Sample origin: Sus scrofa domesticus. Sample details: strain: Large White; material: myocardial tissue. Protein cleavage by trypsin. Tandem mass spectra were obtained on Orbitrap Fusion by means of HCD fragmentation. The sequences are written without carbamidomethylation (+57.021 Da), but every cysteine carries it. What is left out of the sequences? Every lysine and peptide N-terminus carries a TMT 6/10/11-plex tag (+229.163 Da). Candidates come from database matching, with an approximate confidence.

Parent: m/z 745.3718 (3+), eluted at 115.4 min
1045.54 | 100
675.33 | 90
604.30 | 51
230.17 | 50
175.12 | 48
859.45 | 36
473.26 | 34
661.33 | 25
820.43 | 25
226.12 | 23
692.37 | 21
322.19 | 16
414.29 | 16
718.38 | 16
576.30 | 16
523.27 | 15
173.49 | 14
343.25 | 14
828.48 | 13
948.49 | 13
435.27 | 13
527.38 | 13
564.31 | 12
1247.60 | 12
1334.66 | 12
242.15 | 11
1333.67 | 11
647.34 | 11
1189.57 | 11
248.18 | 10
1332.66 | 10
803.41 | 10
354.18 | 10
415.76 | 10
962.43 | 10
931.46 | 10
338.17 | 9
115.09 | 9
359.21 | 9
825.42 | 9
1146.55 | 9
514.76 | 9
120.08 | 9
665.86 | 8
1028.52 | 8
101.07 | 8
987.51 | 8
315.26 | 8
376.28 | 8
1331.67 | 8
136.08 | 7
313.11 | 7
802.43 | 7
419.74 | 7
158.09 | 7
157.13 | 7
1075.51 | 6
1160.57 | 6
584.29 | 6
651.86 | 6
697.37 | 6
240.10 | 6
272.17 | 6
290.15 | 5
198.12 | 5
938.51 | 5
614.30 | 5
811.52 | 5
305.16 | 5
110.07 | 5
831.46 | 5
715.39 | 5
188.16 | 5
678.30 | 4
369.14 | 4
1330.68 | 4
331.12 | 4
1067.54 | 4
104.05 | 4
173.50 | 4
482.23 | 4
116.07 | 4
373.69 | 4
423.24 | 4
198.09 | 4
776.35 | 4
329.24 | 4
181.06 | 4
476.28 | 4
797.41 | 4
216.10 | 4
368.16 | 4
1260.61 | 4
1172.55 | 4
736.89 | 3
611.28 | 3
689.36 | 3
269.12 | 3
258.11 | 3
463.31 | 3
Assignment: ENMAALQSDPQQQELFR
Probability: 99%
Could also be: none in contention
Molecular formula: C92[13C]4H153N26[15N]O32S
Theoretical neutral mass: 2233.1000 Da
Precursor mass error: -2.9 ppm
Matched intensity: 65%
Backbone bonds with an ion: 15 of 16
Protein: Very long-chain specific acyl-CoA dehydrogenase, mitochondrial (ACADVL, A0A0B8RTA8)
Residues: 613-629
Residues whose order the peaks leave open: A5-L6
Explained peaks: 101.07 is imm(Q), 104.05 is imm(M), 120.08 is imm(F), 158.09 is y1-NH3, 175.12 is y1, 198.09 is int. QS-H2O, 198.12 is int. PQ-CO, 216.10 is int. QS, 226.12 is int. PQ, 230.17 is cleaved tag, 240.10 is int. QE-H2O, 242.15 is int. LQ, 258.11 is int. QE, 305.16 is y2-NH3, 313.11 is int. QSD-H2O, 322.19 is y2, 331.12 is int. QSD, 354.18 is int. PQQ, 359.21 is b1, 435.27 is y3, 473.26 is b2, 482.23 is int. PQQQ, 514.76 is y8-NH3(2+), 523.27 is y8(2+), 564.31 is y4, 576.30 is a3, 604.30 is b3, 611.28 is int. PQQQE, 647.34 is a4, 675.33 is b4, 692.37 is y5, 803.41 is y6-NH3, 820.43 is y6, 831.46 is a6, 859.45 is b6, 931.46 is y7-NH3, 948.49 is y7, 987.51 is b7, 1028.52 is y8-NH3, 1045.54 is y8, 1160.57 is y9, 1172.55 is b9-NH3, 1189.57 is b9, 1247.60 is y10